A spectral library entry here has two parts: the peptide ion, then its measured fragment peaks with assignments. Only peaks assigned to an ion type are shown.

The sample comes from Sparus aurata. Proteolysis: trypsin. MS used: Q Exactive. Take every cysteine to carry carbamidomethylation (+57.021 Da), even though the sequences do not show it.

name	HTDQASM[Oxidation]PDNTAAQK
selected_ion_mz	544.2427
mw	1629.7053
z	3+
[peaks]
129.10 (13) y1-H2O
130.09 (8) y1-NH3
147.11 (8) y1
185.09 (7) int(PD-CO)
213.09 (11) int(PD)
239.11 (13) b2
241.60 (7) b4++
257.16 (11) y2-H2O
258.15 (11) y2-NH3
275.17 (5) y2
311.63 (27) b6-H2O++
327.13 (7) int(PDN)
346.21 (12) y3
354.14 (8) b3
417.24 (14) y4
422.71 (16) y8++
482.20 (30) b4
499.21 (7) int(PDNTA)
518.29 (10) y5
525.24 (7) a5
535.22 (11) b5-H2O
553.24 (44) b5
622.26 (73) b6-H2O
632.33 (19) y6
640.27 (14) b6
747.36 (16) y7
769.29 (6) b7-H2O
787.31 (10) b7
826.40 (8) y8-H2O
827.39 (11) y8-NH3
844.42 (100) y8
//
Confidence in the match: firm